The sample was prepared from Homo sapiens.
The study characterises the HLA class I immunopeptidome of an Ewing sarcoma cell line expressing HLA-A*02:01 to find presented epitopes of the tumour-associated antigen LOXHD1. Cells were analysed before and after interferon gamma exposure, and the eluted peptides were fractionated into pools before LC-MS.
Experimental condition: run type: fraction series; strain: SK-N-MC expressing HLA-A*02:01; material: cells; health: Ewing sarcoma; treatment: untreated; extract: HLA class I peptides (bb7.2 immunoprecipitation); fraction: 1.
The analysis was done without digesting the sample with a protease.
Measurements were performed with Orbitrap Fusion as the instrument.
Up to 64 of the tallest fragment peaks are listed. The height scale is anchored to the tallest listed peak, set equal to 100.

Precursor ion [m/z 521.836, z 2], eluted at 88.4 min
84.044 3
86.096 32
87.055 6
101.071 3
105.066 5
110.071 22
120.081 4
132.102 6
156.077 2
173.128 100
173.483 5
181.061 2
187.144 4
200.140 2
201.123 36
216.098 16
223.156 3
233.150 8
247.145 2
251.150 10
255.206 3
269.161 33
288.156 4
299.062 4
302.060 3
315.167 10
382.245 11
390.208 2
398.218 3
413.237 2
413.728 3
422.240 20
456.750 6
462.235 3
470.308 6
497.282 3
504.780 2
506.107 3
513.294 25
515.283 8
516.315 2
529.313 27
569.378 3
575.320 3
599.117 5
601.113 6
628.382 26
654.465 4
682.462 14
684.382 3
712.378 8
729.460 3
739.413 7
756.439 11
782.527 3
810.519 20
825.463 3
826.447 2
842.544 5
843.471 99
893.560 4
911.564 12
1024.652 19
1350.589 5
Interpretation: SLIRVLQTL, 99%
Formula: C47H87N13O13; Share of listed intensity explained: 36%; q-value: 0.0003; Protein: DENN domain-containing protein 5A (DENND5A, Q6IQ26)
Labelled peaks: 132.102 -> y1, 233.150 -> y2, 729.460 -> y6, 842.544 -> y7, 201.123 -> b2, 470.308 -> b4, 569.378 -> b5, 682.462 -> b6, 810.519 -> b7, 911.564 -> b8, 893.560 -> b8-H2O, 173.128 -> a2, 654.465 -> a6, 782.527 -> a7, 84.044 -> immonium Q-NH3, 86.096 -> immonium L/I, 101.071 -> immonium Q
Probably co-isolated: SLSQVFLHL, charge 2, m/z 522.30; its peaks: 269.161 -> y2, 288.156 -> b3, 382.245 -> y3, 515.283 -> b5, 529.313 -> y4, 628.382 -> y5, 756.439 -> y6, 843.471 -> y7